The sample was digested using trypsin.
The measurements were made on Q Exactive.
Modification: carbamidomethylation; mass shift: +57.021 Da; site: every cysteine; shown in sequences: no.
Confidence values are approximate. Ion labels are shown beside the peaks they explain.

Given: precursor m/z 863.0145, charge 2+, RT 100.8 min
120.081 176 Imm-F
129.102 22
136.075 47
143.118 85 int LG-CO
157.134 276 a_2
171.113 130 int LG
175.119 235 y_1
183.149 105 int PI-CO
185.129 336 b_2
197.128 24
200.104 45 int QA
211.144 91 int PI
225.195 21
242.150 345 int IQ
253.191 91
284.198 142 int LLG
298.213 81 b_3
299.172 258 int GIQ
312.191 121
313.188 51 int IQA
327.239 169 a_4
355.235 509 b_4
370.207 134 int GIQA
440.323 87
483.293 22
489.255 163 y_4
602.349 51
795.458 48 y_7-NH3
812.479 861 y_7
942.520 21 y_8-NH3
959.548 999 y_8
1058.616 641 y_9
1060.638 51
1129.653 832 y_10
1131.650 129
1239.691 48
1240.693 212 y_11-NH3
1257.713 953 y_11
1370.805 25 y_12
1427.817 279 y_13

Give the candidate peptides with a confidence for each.
ALLGIQAVFPIIGWAR 99%